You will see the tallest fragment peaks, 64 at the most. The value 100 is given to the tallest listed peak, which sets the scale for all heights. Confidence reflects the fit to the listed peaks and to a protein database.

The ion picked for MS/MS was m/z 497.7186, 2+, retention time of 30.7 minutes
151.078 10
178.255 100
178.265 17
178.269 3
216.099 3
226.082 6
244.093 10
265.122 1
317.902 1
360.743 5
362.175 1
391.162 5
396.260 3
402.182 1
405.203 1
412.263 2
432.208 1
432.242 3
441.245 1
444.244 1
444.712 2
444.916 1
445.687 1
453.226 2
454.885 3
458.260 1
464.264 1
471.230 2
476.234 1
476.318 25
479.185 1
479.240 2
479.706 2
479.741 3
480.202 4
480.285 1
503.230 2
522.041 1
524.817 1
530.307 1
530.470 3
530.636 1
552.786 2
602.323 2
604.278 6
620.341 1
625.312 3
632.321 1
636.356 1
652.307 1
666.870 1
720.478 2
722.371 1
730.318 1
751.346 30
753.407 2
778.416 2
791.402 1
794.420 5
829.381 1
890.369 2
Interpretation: NEFTTHVM(ox) [high, 99%]
Modifications: oxidation on M8 | Molecular formula: C42H63N11O15S | Theoretical neutral mass: 993.4226 Da | Matched intensity: 22% | Cleavages seen: 6 of 7 | Residues whose order the peaks leave open: N1-E2
Interpreted peaks:
265.122 → y2 +VM(ox)
402.182 → y3 +H
503.230 → y4 +T
604.278 → y5 +T
751.346 → y6 +F
244.093 → b2 +NE
391.162 → b3 +F
730.318 → b6 +TTH
829.381 → b7 +V
226.082 → b2-H2O
216.099 → a2

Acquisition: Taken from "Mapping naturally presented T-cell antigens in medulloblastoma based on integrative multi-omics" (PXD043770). The sample derives from Homo sapiens. Conditions of this sample: material: brain tumor tissue; clinical group: medulloblastoma; extract: HLA class I immunoprecipitation (W6/32). Protease: none. Peptides were fragmented with CID and the spectra were recorded on Orbitrap Fusion Lumos.